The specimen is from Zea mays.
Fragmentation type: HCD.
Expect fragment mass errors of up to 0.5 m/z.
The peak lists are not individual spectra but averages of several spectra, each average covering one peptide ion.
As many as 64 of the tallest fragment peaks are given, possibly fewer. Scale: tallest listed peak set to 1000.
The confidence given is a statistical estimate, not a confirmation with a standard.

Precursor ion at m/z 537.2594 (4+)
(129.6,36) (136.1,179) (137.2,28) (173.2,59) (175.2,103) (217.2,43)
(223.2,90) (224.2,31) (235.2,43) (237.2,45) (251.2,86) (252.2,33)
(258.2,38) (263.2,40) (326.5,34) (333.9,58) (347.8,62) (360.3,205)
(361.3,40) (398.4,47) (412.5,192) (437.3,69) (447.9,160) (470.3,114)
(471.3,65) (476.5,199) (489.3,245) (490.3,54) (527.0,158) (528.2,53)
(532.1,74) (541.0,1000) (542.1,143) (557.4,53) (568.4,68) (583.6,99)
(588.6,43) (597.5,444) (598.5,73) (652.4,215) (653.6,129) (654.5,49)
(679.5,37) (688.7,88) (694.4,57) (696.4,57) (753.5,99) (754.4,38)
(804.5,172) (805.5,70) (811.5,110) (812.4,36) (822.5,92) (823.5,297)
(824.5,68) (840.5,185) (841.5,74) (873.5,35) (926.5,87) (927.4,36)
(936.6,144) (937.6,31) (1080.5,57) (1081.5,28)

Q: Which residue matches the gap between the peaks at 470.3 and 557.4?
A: The match is serine (S): gap 87.1, residue mass 87.0.

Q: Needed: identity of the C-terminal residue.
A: That is arginine (R).

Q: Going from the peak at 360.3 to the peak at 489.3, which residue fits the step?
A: Between the peaks lies a gap of 129.0, matching glutamate (E), for which the residue mass is 129.0.

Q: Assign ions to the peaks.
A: 175.2: y1, 360.3: y3, 489.3: y4, 652.4: y5, 753.5: y6, 840.5: y7, 258.2: b2, 470.3: b4, 557.4: b5, 694.4: b6, 347.8: b6^2+, 823.5: b7, 412.5: b7^2+, 447.9: b8^2+, 476.5: b9^2+, 1080.5: b10, 541.0: b10^2+, 597.5: b11^2+, 822.5: y7-H2O, 688.7: b13-H2O^2+, 136.1: Y immonium, 361.3: y3 M+1, 490.3: y4 M+1, 754.4: y6 M+1, 824.5: b7 M+1, 841.5: y7 M+1, 1081.5: b10 M+1

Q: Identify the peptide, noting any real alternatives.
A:
- RTPDSHEAGELLSTYEGQR	99%

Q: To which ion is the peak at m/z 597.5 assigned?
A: The ion b11^2+ accounts for m/z 597.5: the first 11 residues (RTPDSHEAGEL), charge 2+.